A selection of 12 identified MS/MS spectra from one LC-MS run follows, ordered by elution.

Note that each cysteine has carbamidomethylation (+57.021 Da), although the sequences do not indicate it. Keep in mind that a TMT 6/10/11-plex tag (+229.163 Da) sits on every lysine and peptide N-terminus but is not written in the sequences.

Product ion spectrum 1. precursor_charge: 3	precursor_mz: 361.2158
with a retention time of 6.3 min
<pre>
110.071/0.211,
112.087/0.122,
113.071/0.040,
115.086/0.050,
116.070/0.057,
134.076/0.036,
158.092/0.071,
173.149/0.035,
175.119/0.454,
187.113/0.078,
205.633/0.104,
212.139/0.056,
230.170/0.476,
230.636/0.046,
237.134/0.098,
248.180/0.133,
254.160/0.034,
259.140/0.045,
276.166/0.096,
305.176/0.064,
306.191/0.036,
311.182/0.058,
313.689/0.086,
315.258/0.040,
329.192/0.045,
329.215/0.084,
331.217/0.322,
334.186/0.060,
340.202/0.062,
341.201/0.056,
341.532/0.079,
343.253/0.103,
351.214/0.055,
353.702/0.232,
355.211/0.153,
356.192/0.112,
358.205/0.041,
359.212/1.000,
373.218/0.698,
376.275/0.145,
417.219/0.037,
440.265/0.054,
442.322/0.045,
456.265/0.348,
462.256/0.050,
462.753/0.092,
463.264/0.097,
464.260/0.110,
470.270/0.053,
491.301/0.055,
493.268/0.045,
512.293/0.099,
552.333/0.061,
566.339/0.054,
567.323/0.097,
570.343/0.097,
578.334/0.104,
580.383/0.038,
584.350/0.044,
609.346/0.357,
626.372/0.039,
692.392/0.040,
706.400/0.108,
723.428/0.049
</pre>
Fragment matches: 112.087 = imm(R-NH3), 158.092 = y1-NH3, 175.119 = y1, 187.113 = y3^2, 230.170 = tag ion, 254.160 = internal-PR, 259.140 = y2-NH3, 276.166 = y2, 305.176 = y5-NH3^2, 313.689 = y5^2, 331.217 = a1, 351.214 = internal-PPR, 353.702 = y6-NH3^2, 355.211 = b4^2, 356.192 = y3-NH3, 359.212 = b1, 373.218 = y3, 456.265 = b2, 512.293 = y4-NH3, 609.346 = y5-NH3, 626.372 = y5, 692.392 = b4-NH3, 706.400 = y6-NH3, 723.428 = y6
Top hit: EPPRPTR, 0.98
Explained intensity: 65% | Protein's organism: Chaetomium thermophilum

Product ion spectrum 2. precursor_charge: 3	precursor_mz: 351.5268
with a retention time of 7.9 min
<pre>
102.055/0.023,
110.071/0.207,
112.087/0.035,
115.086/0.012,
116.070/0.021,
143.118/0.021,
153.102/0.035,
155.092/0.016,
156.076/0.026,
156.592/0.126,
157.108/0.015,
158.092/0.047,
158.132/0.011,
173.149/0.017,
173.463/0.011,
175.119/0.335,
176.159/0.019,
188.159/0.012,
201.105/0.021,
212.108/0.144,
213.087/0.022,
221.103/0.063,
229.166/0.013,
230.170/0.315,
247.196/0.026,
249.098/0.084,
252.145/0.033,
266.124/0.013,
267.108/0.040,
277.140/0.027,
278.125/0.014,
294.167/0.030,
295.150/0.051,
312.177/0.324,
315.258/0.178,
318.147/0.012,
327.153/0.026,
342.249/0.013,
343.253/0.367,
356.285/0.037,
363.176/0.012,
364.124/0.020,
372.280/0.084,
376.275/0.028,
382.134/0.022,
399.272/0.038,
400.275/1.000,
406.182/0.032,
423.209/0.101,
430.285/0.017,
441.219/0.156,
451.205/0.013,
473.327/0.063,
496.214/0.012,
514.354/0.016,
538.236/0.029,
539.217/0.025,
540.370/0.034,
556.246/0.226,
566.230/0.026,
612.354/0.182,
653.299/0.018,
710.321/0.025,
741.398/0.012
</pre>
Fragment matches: 102.055 = imm(E), 110.071 = imm(H), 112.087 = imm(R-NH3), 156.592 = y2^2, 157.108 = y1-H2O, 158.092 = y1-NH3, 175.119 = y1, 212.108 = y3-H2O^2, 213.087 = internal-PD, 230.170 = tag ion, 249.098 = internal-EH-H2O, 267.108 = internal-EH, 294.167 = y2-H2O, 295.150 = y2-NH3, 312.177 = y2, 315.258 = a1, 318.147 = y5-H2O^2, 327.153 = y5^2, 343.253 = b1, 364.124 = internal-DEH-H2O, 372.280 = a2, 382.134 = internal-DEH, 400.275 = b2, 423.209 = y3-H2O, 441.219 = y3, 538.236 = y4-H2O, 539.217 = y4-NH3, 556.246 = y4, 612.354 = b4, 653.299 = y5, 710.321 = y6, 741.398 = b5
Top hit: LGPDEHR, 0.99
Explained intensity: 85% | Protein's organism: Chaetomium thermophilum

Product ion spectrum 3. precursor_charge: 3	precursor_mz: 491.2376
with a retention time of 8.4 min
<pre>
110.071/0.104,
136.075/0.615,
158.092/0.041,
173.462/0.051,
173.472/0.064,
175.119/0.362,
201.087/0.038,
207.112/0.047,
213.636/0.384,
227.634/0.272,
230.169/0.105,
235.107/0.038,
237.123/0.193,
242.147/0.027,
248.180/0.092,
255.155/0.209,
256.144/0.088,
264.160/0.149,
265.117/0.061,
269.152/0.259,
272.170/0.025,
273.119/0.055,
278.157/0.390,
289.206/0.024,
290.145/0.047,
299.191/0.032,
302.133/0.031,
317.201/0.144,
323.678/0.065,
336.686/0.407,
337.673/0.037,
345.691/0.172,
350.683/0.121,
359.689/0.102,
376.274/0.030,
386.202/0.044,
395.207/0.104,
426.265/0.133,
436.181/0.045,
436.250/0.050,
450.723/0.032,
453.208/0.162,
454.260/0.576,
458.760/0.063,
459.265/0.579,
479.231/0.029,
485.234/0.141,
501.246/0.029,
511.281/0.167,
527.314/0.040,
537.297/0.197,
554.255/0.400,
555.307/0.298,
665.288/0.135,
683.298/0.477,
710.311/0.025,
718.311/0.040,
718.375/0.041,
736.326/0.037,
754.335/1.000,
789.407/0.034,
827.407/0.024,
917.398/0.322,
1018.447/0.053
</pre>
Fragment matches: 110.071 = imm(H), 136.075 = imm(Y), 158.092 = y1-NH3, 175.119 = y1, 201.087 = internal-AE, 207.112 = internal-YA-CO, 227.634 = b2^2, 230.169 = tag ion, 235.107 = internal-YA, 237.123 = internal-TY-CO, 265.117 = internal-TY, 269.152 = b3-H2O^2, 273.119 = y2-NH3, 278.157 = b3^2, 289.206 = a1, 290.145 = y2, 302.133 = internal-AET, 317.201 = b1, 350.683 = b4-H2O^2, 359.689 = b4^2, 386.202 = b5-H2O^2, 395.207 = b5^2, 426.265 = a2, 436.181 = y3-NH3, 436.250 = b2-H2O, 450.723 = b6-H2O^2, 453.208 = y3, 454.260 = b2, 485.234 = precursor-H2O^3, 501.246 = b7-H2O^2, 527.314 = a3, 537.297 = b3-H2O, 554.255 = y4, 555.307 = b3, 665.288 = y5-H2O, 683.298 = y5, 718.375 = b4, 736.326 = y6-H2O, 754.335 = y6, 789.407 = b5, 917.398 = y7, 1018.447 = y8
Top hit: SHTYAETYDR, 0.99
Explained intensity: 73% | Protein's organism: Chaetomium thermophilum

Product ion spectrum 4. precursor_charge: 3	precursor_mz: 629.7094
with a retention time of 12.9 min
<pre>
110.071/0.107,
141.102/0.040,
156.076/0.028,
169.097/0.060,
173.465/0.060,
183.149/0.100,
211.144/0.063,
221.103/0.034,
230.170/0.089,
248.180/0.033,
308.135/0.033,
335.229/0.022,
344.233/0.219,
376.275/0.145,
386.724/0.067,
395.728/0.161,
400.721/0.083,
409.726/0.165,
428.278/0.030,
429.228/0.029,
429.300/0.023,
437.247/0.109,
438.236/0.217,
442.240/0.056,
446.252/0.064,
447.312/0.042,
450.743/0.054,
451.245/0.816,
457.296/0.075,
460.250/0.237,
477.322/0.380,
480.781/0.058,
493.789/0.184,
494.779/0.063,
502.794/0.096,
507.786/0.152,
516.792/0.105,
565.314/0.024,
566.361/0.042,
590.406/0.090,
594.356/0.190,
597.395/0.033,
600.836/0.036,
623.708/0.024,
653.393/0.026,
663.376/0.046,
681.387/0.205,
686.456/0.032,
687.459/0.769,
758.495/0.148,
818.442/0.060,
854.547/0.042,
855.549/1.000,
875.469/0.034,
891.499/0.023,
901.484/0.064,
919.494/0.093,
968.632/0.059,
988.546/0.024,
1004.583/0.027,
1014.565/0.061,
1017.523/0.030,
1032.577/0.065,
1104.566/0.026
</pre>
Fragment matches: 110.071 = imm(H), 141.102 = internal-PA-CO, 169.097 = internal-PA, 183.149 = internal-IP-CO, 211.144 = internal-IP, 230.170 = tag ion, 335.229 = y4-H2O^2, 344.233 = y4^2, 376.275 = y1, 400.721 = b5-H2O^2, 409.726 = b5^2, 428.278 = y6^2, 429.300 = a2, 451.245 = b6-H2O^2, 457.296 = b2, 460.250 = b6^2, 477.322 = y2, 507.786 = b7-H2O^2, 516.792 = b7^2, 565.314 = b8^2, 566.361 = a3, 590.406 = y3, 594.356 = b3, 600.836 = b9^2, 623.708 = precursor-H2O^3, 653.393 = a4, 663.376 = b4-H2O, 681.387 = b4, 687.459 = y4, 758.495 = y5, 818.442 = b5, 855.549 = y6, 891.499 = a6, 901.484 = b6-H2O, 919.494 = b6, 968.632 = y7, 1004.583 = a7, 1014.565 = b7-H2O, 1032.577 = b7
Top hit: NLHSHTIPAPITK, 0.99
Explained intensity: 79% | Protein's organism: Chaetomium thermophilum

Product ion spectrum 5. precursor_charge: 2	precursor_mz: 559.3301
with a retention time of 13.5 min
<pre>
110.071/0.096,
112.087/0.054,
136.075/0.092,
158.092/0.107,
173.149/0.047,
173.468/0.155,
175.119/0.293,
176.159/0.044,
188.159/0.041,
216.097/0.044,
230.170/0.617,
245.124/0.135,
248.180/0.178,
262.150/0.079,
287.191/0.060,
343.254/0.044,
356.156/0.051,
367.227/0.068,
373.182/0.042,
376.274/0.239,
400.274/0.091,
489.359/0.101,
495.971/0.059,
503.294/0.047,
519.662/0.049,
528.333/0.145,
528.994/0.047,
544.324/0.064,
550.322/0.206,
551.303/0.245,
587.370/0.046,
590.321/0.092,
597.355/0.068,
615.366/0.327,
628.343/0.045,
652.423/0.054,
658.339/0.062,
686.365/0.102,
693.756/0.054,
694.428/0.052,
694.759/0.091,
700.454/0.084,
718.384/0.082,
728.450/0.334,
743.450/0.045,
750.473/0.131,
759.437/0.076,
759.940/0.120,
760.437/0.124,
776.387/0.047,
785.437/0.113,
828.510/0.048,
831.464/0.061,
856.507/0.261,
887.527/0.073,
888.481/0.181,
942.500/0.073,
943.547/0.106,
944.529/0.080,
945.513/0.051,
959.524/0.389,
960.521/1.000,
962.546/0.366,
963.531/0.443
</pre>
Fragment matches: 112.087 = imm(R-NH3), 158.092 = y1-NH3, 175.119 = y1, 230.170 = tag ion, 245.124 = y2-NH3, 262.150 = y2, 287.191 = b1, 373.182 = y3-NH3, 400.274 = b2, 503.294 = y4, 528.333 = b3, 550.322 = precursor-H2O^2, 587.370 = a4, 590.321 = y5, 597.355 = b4-H2O, 615.366 = b4, 700.454 = a5, 718.384 = y6, 728.450 = b5, 828.510 = a6, 831.464 = y7, 856.507 = b6, 943.547 = b7
Top hit: GLQSLQSR, 0.99
Explained intensity: 38%

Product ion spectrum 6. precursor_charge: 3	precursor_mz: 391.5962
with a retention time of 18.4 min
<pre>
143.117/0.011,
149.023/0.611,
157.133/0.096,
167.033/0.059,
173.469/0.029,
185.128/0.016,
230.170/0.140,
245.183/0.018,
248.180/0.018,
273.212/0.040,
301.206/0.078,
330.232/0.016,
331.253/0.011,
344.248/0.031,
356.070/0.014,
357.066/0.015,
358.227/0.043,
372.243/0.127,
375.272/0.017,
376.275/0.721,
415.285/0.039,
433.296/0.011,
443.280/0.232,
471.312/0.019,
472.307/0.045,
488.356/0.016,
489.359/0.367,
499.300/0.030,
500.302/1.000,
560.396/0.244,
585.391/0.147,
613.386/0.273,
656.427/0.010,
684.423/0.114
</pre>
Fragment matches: 157.133 = internal-IA-CO, 185.128 = internal-IA, 230.170 = tag ion, 245.183 = y2^2, 273.212 = a1, 301.206 = b1, 344.248 = a2, 372.243 = b2, 376.275 = y1, 415.285 = a3, 443.280 = b3, 472.307 = a4, 489.359 = y2, 500.302 = b4, 560.396 = y3, 585.391 = a5, 613.386 = b5, 656.427 = a6, 684.423 = b6
Top hit: AAAGIALK, 0.99
Explained intensity: 80% | Protein's organism: Chaetomium thermophilum

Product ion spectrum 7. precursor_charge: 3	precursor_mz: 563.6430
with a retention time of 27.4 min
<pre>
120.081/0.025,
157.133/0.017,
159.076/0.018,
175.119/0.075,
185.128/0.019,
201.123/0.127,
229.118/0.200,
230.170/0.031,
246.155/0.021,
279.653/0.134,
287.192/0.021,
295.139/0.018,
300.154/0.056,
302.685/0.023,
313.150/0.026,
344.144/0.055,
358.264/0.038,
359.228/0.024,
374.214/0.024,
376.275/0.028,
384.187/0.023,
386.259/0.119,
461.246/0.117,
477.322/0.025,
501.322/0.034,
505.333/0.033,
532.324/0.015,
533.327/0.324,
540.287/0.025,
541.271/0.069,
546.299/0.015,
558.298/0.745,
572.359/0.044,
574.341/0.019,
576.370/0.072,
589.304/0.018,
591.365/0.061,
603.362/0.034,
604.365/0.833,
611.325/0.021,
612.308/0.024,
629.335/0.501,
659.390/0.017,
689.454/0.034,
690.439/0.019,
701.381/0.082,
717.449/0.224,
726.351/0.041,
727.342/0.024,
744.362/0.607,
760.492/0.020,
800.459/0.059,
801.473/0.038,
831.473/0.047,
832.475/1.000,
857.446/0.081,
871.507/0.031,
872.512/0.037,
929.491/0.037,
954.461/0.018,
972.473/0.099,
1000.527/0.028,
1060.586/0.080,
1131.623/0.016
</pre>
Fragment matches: 120.081 = imm(F), 157.133 = internal-AL-CO, 175.119 = y1, 185.128 = internal-AL, 201.123 = internal-LD-CO, 229.118 = internal-LD, 230.170 = tag ion, 246.155 = y2, 279.653 = y5^2, 287.192 = b1, 295.139 = internal-PSQ-H2O, 300.154 = internal-ALD, 313.150 = internal-PSQ, 344.144 = internal-DID, 358.264 = a2, 374.214 = y3, 384.187 = internal-APSQ, 386.259 = b2, 461.246 = y4, 505.333 = a3, 533.327 = b3, 540.287 = y5-H2O, 541.271 = y5-NH3, 558.298 = y5, 576.370 = a4, 604.365 = b4, 611.325 = y6-H2O, 612.308 = y6-NH3, 629.335 = y6, 689.454 = a5, 717.449 = b5, 726.351 = y7-H2O, 727.342 = y7-NH3, 744.362 = y7, 832.475 = b6, 857.446 = y8, 954.461 = y9-H2O, 972.473 = y9, 1060.586 = b8, 1131.623 = b9
Top hit: GVFALDIDAPSQAR, 0.99
Explained intensity: 89% | Protein's organism: Chaetomium thermophilum
Probably mixed in: VWDAVEAVNTK (3+), giving 376.275 = y1, 477.322 = y2, 591.365 = y3, 690.439 = y4, 701.381 = b4, 929.491 = b6, 1000.527 = b7

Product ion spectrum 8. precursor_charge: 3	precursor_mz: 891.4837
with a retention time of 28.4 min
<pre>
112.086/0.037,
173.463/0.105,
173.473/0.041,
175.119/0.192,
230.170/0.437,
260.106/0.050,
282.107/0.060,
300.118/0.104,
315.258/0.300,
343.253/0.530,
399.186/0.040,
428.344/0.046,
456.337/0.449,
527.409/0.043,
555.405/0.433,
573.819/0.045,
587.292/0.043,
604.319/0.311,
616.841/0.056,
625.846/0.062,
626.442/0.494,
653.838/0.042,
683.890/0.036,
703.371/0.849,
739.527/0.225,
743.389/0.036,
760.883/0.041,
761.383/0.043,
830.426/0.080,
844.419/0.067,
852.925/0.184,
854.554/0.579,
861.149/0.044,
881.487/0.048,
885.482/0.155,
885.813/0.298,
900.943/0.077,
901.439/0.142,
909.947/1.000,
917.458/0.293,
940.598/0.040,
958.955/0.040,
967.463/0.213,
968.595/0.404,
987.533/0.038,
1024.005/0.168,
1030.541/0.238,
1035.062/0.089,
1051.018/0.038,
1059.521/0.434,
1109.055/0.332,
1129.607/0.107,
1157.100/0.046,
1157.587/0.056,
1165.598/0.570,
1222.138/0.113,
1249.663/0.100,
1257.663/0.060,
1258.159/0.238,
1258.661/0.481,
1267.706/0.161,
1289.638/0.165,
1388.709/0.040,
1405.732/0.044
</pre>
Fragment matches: 112.086 = imm(R-NH3), 175.119 = y1, 230.170 = tag ion, 260.106 = internal-VC, 282.107 = internal-PSD-H2O, 300.118 = internal-PSD, 315.258 = a1, 343.253 = b1, 399.186 = internal-PSDV, 428.344 = a2, 456.337 = b2, 527.409 = a3, 555.405 = b3, 573.819 = y10^2, 587.292 = y5-NH3, 604.319 = y5, 626.442 = b4, 653.838 = y11^2, 703.371 = y12^2, 739.527 = b5, 743.389 = y6-NH3, 760.883 = y13^2, 761.383 = y13^2 M+1, 830.426 = y7-NH3, 844.419 = y15-NH3^2, 852.925 = y15^2, 854.554 = b6, 885.482 = precursor-H2O^3, 885.813 = precursor-NH3^3, 900.943 = y16-H2O^2, 901.439 = y16-NH3^2, 909.947 = y16^2, 917.458 = y8-NH3, 940.598 = a7, 958.955 = y17-NH3^2, 967.463 = y17^2, 968.595 = b7, 1024.005 = y18^2, 1030.541 = y9-NH3, 1035.062 = b17^2, 1059.521 = y19^2, 1109.055 = y20^2, 1129.607 = y10-NH3, 1165.598 = y21^2, 1249.663 = b21^2, 1267.706 = b10, 1289.638 = y11-NH3, 1388.709 = y12-NH3, 1405.732 = y12
Top hit: IIVAIDNPSDVCVISSRPFGQR, 0.99
Explained intensity: 88% | Protein's organism: Chaetomium thermophilum

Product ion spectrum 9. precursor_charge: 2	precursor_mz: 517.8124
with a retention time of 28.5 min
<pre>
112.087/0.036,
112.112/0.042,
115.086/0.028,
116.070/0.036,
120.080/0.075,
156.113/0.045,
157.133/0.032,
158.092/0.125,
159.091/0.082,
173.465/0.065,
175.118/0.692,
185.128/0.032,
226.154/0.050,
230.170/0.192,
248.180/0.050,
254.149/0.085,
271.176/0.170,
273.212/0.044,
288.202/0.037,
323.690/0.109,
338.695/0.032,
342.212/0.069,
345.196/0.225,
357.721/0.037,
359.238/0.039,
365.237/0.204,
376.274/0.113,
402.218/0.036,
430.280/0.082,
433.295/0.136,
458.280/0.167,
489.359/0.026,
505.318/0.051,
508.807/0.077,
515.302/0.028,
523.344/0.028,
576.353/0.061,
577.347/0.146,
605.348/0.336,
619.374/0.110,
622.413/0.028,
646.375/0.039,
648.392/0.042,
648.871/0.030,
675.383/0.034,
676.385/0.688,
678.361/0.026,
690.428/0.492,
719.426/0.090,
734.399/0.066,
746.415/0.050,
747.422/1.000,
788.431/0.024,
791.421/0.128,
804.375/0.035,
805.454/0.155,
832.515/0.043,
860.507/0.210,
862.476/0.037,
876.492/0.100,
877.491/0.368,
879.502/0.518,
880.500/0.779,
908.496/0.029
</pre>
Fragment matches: 112.087 = imm(R-NH3), 120.080 = imm(F), 157.133 = internal-AL-CO, 158.092 = y1-NH3, 175.118 = y1, 185.128 = internal-AL, 230.170 = tag ion, 271.176 = y2-NH3, 288.202 = y2, 342.212 = y3-NH3, 345.196 = b1, 359.238 = y3, 430.280 = y4, 458.280 = b2, 508.807 = precursor-H2O^2, 577.347 = y5, 605.348 = b3, 648.392 = a4, 676.385 = b4, 690.428 = y6, 719.426 = a5, 747.422 = b5, 832.515 = a6, 860.507 = b6
Top hit: DLFAALR, 0.99
Explained intensity: 56% | Protein's organism: Chaetomium thermophilum

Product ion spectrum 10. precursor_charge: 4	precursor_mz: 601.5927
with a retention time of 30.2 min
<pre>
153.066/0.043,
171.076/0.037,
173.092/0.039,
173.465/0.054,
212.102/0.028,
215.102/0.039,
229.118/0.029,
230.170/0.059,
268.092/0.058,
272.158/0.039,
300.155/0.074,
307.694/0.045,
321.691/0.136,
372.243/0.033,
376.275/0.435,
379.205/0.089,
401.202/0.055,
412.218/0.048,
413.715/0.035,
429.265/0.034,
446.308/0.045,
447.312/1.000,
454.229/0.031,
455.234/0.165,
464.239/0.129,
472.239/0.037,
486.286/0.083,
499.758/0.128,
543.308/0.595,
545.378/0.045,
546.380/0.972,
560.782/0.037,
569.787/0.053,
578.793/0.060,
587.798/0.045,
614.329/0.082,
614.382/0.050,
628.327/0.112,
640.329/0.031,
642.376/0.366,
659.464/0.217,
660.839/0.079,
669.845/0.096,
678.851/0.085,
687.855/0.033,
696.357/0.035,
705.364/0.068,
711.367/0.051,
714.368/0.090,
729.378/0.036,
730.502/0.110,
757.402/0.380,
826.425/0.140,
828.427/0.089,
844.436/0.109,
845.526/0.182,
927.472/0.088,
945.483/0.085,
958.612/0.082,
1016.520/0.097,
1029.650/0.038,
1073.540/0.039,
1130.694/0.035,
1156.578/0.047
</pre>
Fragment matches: 173.092 = internal-TA, 215.102 = internal-VD, 229.118 = internal-LD, 230.170 = tag ion, 272.158 = internal-VTA, 300.155 = internal-ALD, 372.243 = b2, 376.275 = y1, 401.202 = internal-TALD, 429.265 = b3, 447.312 = y2, 486.286 = b4, 543.308 = b5, 546.380 = y3, 614.382 = a6, 642.376 = b6, 659.464 = y4, 730.502 = y5, 757.402 = b7, 826.425 = b8-H2O, 844.436 = b8, 845.526 = y6, 927.472 = b9-H2O, 945.483 = b9, 958.612 = y7, 1016.520 = b10, 1029.650 = y8, 1073.540 = b11, 1130.694 = y9, 1156.578 = b12-H2O
Top hit: AAGGGVDSTAGTVTALDAIVAK, 0.99
Explained intensity: 71% | Protein's organism: Chaetomium thermophilum

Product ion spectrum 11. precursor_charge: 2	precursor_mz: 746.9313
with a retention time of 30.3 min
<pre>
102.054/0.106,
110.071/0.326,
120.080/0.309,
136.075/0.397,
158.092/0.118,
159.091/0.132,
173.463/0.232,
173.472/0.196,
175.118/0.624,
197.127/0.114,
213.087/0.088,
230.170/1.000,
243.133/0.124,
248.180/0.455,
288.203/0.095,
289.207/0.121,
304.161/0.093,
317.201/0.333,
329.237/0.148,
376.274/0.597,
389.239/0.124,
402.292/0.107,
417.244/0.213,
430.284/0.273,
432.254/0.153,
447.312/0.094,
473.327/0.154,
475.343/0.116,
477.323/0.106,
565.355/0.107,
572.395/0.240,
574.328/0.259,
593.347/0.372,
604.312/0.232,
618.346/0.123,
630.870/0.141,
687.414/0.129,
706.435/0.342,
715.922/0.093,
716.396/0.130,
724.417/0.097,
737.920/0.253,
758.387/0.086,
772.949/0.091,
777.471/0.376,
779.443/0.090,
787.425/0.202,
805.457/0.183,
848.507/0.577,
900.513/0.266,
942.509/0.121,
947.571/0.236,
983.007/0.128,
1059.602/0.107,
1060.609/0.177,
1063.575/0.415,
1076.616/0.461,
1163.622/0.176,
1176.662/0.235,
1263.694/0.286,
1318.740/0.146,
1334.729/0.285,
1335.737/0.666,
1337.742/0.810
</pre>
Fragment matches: 102.054 = imm(E), 136.075 = imm(Y), 158.092 = y1-NH3, 175.118 = y1, 230.170 = tag ion, 243.133 = internal-EL, 289.207 = a1, 304.161 = y2, 317.201 = b1, 402.292 = a2, 417.244 = y3, 430.284 = b2, 565.355 = a3, 593.347 = b3, 706.435 = b4, 716.396 = y6, 737.920 = precursor-H2O^2, 777.471 = b5, 787.425 = y7, 848.507 = b6, 900.513 = y8, 947.571 = b7, 1063.575 = y9, 1076.616 = b8, 1176.662 = y10, 1318.740 = b10
Top hit: SLYLAAVELER, 0.99
Explained intensity: 49% | Protein's organism: Chaetomium thermophilum

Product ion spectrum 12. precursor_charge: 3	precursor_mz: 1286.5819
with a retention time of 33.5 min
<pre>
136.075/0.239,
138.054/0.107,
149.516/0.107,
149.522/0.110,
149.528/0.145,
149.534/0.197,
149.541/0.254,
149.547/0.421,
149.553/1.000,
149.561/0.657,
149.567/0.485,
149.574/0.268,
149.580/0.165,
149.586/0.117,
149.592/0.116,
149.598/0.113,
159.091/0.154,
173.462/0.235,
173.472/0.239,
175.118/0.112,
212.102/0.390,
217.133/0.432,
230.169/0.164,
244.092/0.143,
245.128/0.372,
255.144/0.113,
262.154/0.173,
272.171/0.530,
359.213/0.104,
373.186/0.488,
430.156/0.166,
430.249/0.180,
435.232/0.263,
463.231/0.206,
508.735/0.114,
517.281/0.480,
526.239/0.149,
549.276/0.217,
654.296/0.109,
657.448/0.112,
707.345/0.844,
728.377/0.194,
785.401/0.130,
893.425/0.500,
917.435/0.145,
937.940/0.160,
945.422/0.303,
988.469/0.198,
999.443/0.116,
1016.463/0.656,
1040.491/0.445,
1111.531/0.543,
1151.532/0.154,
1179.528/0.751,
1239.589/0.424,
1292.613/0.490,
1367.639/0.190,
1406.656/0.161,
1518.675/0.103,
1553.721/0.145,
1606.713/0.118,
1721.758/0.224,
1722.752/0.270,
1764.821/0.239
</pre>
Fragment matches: 136.075 = imm(Y), 159.091 = imm(W), 175.118 = y1, 212.102 = internal-PN, 217.133 = internal-PF-CO, 230.169 = tag ion, 244.092 = internal-NE, 245.128 = internal-PF, 255.144 = y2-NH3, 272.171 = y2, 359.213 = b1, 373.186 = internal-PFQ, 430.156 = internal-NEAD, 430.249 = b2, 435.232 = y3, 517.281 = b3, 526.239 = internal-QPNW, 549.276 = y4, 654.296 = internal-PNWQQ, 707.345 = y6, 728.377 = b5, 785.401 = b6, 893.425 = y7, 917.435 = a7, 937.940 = y15-H2O^2, 945.422 = b7, 988.469 = a8, 999.443 = b8-NH3, 1016.463 = b8, 1040.491 = y8, 1111.531 = y9, 1151.532 = a9, 1179.528 = b9, 1239.589 = y10, 1292.613 = b10, 1367.639 = y11, 1406.656 = b11, 1518.675 = b12-NH3, 1553.721 = y12, 1721.758 = b14, 1722.752 = b14 M+1, 1764.821 = y14
Top hit: EASPNGCAYINEADPFQPNWQQAFWGTNYPR, 0.90
Explained intensity: 69% | Protein's organism: Chaetomium thermophilum

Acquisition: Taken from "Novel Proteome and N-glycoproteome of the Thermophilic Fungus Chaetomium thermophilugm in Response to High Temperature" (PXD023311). Organism of origin: Thermochaetoides thermophila. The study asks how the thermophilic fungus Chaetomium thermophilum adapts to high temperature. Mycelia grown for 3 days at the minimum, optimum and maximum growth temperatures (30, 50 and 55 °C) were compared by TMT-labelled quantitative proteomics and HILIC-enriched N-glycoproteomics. Experimental condition: strain: CGMCC 3.17990; material: mycelium; medium: CCM medium; time: 3 days growth; temperature: 30, 50 and 55 °C mixed in one TMT set; fraction: 4. Protease used: trypsin. Acquisition details: instrument Q Exactive Plus, fragmentation HCD.